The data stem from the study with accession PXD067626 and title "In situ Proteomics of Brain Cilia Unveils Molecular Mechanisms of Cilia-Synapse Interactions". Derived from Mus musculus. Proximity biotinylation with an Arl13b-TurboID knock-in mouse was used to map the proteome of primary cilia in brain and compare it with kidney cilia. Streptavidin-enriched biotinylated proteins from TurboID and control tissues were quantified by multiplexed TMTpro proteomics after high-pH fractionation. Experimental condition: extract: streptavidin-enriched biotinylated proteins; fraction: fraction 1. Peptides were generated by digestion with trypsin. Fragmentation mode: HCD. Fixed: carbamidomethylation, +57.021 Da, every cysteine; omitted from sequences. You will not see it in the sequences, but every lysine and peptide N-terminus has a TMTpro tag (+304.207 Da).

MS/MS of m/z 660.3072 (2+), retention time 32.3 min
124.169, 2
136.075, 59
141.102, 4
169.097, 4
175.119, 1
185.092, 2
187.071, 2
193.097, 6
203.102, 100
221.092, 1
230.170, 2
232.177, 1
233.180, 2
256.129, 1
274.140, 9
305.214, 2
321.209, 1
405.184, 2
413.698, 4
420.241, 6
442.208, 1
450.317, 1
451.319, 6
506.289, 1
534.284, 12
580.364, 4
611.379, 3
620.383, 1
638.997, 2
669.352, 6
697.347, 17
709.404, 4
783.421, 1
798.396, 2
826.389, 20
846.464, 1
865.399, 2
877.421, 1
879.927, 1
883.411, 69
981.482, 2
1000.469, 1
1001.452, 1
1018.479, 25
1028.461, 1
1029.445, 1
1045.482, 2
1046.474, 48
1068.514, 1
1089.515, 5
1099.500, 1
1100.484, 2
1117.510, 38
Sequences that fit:
#1 DNYEGYAPS [very high]
Modified residues: only the fixed ones | Molecular formula: C52[13C]7H83N11[15N]2O21 | Mass error: -0.3 ppm | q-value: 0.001 | Protein match: Synaptic vesicle glycoprotein 2B (Sv2b, Q8BG39) | Neutral mass: 1318.600 Da | Peptide ends: one end was not made by the enzyme | Order taken from the database: P8-S9
Fragment assignments: [(136.08, "imm(Y)"), (141.10, "internal-AP-28"), (169.10, "internal-AP"), (185.09, "y2-18"), (187.07, "internal-EG"), (193.10, "internal-GY-28"), (203.10, "y2"), (221.09, "internal-GY"), (256.13, "y3-18"), (274.14, "y3"), (305.21, "cleaved tag"), (420.24, "b1"), (506.29, "a2"), (534.28, "b2"), (669.35, "a3"), (697.35, "b3"), (798.40, "a4"), (826.39, "b4"), (865.40, "b5-18"), (883.41, "b5"), (1018.48, "a6"), (1028.46, "b6-18"), (1029.45, "b6-17"), (1046.47, "b6"), (1089.52, "a7"), (1099.50, "b7-18"), (1100.48, "b7-17"), (1117.51, "b7")]